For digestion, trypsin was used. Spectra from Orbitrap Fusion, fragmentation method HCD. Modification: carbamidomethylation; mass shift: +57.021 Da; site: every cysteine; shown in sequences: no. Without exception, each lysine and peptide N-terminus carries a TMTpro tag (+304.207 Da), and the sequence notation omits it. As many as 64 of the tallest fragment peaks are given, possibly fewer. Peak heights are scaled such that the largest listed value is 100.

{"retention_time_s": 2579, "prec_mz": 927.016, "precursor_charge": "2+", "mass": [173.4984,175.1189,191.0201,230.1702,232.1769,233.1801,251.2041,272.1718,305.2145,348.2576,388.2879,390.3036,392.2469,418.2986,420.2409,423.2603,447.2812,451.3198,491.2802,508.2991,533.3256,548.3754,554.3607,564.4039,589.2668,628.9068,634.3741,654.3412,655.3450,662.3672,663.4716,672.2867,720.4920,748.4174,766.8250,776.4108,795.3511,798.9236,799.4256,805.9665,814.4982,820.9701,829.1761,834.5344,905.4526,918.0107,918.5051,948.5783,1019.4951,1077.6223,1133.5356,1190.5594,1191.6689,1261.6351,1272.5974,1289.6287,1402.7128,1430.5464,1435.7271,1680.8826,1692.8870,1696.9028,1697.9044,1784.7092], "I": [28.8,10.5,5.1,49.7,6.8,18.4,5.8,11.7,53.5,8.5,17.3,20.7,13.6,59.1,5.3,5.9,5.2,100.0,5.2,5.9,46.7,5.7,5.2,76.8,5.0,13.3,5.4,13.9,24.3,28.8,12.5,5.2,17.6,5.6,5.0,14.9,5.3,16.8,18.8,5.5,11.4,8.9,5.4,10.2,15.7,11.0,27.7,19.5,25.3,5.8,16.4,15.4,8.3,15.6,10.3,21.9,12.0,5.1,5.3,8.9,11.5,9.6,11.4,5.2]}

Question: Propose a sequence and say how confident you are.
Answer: IDENENNGVLK 0.99

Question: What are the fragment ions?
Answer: intact tag 305.2145, a1 390.3036, b1 418.2986, y1 451.3198, b2 533.3256, y2 564.4039, a3 634.3741, b3 662.3672, y3 663.4716, y4 720.4920, a4 748.4174, b4 776.4108, y5 834.5344, b5 905.4526, precursor-H2O++ 918.0107, precursor-NH3++ 918.5051, y6 948.5783, b6 1019.4951, y7 1077.6223, b7 1133.5356, b8 1190.5594, y8 1191.6689, a9 1261.6351, b9-NH3 1272.5974, b9 1289.6287, b10 1402.7128, y10 1435.7271